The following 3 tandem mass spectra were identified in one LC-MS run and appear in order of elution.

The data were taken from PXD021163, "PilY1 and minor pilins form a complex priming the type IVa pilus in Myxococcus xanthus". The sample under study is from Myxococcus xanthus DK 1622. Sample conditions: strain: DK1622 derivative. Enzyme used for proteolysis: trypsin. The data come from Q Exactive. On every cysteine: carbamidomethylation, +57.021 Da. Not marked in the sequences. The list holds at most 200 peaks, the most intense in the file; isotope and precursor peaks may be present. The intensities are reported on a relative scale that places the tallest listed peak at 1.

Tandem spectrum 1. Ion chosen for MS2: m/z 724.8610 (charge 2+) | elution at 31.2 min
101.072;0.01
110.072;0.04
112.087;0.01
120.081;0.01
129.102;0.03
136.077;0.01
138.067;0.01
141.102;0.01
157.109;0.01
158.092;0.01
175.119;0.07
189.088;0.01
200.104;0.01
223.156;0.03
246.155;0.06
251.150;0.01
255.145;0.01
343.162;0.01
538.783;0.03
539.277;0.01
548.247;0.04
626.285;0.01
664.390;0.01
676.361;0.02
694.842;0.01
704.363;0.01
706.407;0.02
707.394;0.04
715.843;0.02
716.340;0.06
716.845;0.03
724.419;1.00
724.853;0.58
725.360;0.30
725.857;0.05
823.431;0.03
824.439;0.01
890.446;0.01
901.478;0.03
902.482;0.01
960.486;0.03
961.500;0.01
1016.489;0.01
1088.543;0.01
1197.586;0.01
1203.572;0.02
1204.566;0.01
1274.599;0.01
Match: RFEDALASPSEAR, 90%
Identified fragments: 175.119 y1+; 246.155 y2+; 901.478 y9+; 1016.489 y10+; 548.247 b4+; 890.446 b8+; 1203.572 b11+; 1274.599 b12+; 157.109 y1-H2O+; 158.092 y1-NH3+; 715.843 precursor-H2O++; 716.340 precursor-NH3++; 343.162 int(ASPS); 112.087 imm(R-NH3); 120.081 imm(F); 716.845 precursor-NH3++ isotope; 902.482 y9+ isotope; 1204.566 b11+ isotope

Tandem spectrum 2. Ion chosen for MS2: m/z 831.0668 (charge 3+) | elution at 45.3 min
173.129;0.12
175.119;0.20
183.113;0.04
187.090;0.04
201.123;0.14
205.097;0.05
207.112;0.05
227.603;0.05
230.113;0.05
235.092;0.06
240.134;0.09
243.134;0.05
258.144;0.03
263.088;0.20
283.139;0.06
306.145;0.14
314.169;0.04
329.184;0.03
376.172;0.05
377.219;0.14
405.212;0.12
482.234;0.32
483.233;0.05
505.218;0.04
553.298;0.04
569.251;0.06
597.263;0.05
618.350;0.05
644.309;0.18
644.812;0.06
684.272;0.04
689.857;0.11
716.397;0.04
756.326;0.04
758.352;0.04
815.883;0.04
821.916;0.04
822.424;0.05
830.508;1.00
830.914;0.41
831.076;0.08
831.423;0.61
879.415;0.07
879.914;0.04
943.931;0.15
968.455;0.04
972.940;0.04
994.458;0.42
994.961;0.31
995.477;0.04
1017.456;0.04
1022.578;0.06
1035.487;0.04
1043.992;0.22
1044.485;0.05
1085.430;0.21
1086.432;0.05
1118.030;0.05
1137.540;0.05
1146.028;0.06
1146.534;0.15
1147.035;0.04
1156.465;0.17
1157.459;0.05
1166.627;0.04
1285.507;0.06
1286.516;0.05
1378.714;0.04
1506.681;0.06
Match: VTGFVTEQNLDNRPPPEDGSYR, 99%
Identified fragments: 175.119 y1+; 482.234 y4+; 597.263 y5+; 1017.456 y9+; 644.309 y11++; 758.352 y13++; 879.415 y15++; 943.931 y16++; 994.458 y17++; 1043.992 y18++; 1146.028 y20++; 201.123 b2+; 258.144 b3+; 405.212 b4+; 1035.487 y18-NH3++; 183.113 b2-H2O+; 240.134 b3-H2O+; 173.129 a2+; 377.219 a4+; 205.097 int(GF); 306.145 int(TGF); 483.233 int(DNRP); 644.812 y11++ isotope; 879.914 y15++ isotope; 994.961 y17++ isotope; 1044.485 y18++ isotope; 1146.534 y20++ isotope; 1147.035 y20++ 2nd isotope

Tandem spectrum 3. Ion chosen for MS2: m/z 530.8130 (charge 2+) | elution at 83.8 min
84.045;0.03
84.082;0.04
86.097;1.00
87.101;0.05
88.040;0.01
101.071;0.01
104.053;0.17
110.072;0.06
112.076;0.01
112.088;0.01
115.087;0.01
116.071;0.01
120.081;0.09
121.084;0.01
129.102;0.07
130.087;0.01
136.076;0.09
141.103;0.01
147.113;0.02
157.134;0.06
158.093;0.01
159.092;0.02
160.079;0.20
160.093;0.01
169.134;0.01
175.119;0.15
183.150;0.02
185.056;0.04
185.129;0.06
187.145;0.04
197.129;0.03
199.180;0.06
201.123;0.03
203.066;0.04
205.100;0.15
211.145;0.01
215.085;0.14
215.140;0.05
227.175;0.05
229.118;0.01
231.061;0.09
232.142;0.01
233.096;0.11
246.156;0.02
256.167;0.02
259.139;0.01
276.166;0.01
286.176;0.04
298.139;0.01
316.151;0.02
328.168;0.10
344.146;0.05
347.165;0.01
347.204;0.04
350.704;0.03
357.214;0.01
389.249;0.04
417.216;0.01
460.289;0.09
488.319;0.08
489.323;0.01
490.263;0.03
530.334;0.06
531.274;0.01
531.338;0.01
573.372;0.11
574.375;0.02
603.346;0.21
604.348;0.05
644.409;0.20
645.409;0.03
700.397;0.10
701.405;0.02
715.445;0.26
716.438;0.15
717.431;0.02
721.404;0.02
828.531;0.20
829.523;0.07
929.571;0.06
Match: MTLAALLTAR, 99%
Identified fragments: 175.119 y1+; 246.156 y2+; 347.204 y3+; 460.289 y4+; 573.372 y5+; 644.409 y6+; 715.445 y7+; 828.531 y8+; 929.571 y9+; 233.096 b2+; 417.216 b4+; 158.093 y1-NH3+; 215.085 b2-H2O+; 328.168 b3-H2O+; 205.100 a2+; 157.134 int(LA-CO); 185.129 int(LA); 187.145 int(TL-CO); 197.129 int(TL-H2O); 199.180 int(LL-CO); 215.140 int(TL); 227.175 int(LL); 256.167 int(LAA); 286.176 int(TLA); 357.214 int(TLAA); 86.097 imm(L/I); 104.053 imm(M); 112.088 imm(R-NH3); 87.101 imm(L/I) isotope; 574.375 y5+ isotope; 645.409 y6+ isotope
Probable co-eluting peptide: DDLLDVLTR [z=2] - 231.061 b2+; 276.166 y2+; 344.146 b3+; 389.249 y3+; 488.319 y4+; 603.346 y5+